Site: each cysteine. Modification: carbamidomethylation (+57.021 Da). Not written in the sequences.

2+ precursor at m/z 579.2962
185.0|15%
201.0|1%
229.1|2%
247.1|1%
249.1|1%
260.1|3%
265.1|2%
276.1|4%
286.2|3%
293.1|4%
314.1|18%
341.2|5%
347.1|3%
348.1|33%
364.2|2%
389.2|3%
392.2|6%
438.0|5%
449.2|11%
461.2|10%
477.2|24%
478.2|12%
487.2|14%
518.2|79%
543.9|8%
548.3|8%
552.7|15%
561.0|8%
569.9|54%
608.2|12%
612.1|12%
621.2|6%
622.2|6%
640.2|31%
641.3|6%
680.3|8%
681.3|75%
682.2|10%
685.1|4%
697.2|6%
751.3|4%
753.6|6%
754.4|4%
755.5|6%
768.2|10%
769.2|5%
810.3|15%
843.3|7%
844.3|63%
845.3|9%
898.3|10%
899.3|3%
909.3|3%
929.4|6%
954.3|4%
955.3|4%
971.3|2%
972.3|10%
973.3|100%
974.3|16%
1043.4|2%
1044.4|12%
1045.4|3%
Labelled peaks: [(185.0, "y1 or b2"), (286.2, "a3"), (314.1, "b3"), (341.2, "y5^2"), (348.1, "y2"), (449.2, "a4"), (461.2, "y3"), (477.2, "b4"), (487.2, "y7^2"), (518.2, "y4"), (569.9, "precursor-18^2"), (640.2, "b5"), (641.3, "b5 13C"), (681.3, "y5"), (682.2, "y5 13C"), (697.2, "b6"), (810.3, "b7"), (844.3, "y6"), (845.3, "y6 13C"), (973.3, "y7"), (974.3, "y7 13C"), (1044.4, "y8"), (1045.4, "y8 13C")]
Best candidate: LAEYYGLYR[+10.0083] 99%
PTMs: a heavy SILAC label on R9 | Bonds covered: 7 of 8 | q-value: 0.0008 | Neutral mass: 1156.578 Da | Residues the ladder does not order: Y8-R9

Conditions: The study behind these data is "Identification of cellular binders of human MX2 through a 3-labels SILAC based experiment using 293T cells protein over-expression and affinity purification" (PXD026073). Sample from Homo sapiens. The study searches for cellular proteins that bind the interferon-induced antiviral protein MX2 in human 293T cells. Tagged MX2, MX1, the MX2 R11-13A mutant, GFP or GFP fused to the MX2 amino-terminal domain, or empty vector were over-expressed in cells labelled by 3-plex SILAC, affinity purified, pooled and compared by binding protein ratios. Sample details: strain: 293T; material: cell lysate; extract: streptavidin affinity purification. Protein cleavage by trypsin. The measurements were made on LTQ Orbitrap Velos. Fragment masses are of low resolution, good to about 0.5 m/z.